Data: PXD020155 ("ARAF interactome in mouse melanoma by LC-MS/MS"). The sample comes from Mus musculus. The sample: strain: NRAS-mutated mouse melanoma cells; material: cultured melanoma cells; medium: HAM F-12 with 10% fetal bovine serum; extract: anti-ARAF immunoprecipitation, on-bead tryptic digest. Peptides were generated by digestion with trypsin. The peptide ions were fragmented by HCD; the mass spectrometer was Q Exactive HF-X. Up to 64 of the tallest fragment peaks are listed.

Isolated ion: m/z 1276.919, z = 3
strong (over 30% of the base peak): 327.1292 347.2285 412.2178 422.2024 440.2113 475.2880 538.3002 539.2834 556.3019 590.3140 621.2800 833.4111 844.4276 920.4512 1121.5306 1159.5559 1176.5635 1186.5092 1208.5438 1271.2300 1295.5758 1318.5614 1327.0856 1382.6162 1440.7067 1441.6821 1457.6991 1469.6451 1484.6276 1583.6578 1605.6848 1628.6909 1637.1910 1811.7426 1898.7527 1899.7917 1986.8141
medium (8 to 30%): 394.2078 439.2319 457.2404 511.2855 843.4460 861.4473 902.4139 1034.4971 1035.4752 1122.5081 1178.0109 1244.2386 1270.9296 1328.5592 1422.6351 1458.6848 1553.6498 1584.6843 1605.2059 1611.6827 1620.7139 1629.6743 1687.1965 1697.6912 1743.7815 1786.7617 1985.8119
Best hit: QQSLVPAHPM[Oxidation]APPSPSTTSSNNNSSSSSNSGWDQLSK - 90%
Modifications: oxidation on M10 | Intensity explained: 73% | Organism: Mus musculus
Peak labels: 327.1292 (b3-NH3); 347.2285 (y3); 439.2319 (b4-H2O); 440.2113 (b4-NH3); 457.2404 (b4); 475.2880 (y4); 538.3002 (b5-H2O); 539.2834 (b5-NH3); 556.3019 (b5); 590.3140 (y5); 621.2800 (PAHPM[Oxidation]A internal); 833.4111 (y7); 843.4460 (b8-H2O); 844.4276 (b8-NH3); 861.4473 (b8); 920.4512 (y8); 1034.4971 (y9); 1121.5306 (y10); 1159.5559 (b11-NH3); 1176.5635 (b11); 1178.0109 (y23-NH3++); 1186.5092 (y23++); 1208.5438 (y11); 1270.9296 (parent-H2O+++); 1271.2300 (parent-NH3+++); 1295.5758 (y12); 1318.5614 (y26-NH3++); 1327.0856 (y26++); 1382.6162 (y13); 1440.7067 (b14-NH3); 1457.6991 (b14); 1469.6451 (y14); 1484.6276 (y29++); 1605.2059 (y32-CH4SO++); 1611.6827 (b32-NH3++); 1628.6909 (y32-NH3++); 1637.1910 (y32++); 1985.8119 (y19); 1986.8141 (y19 M+1)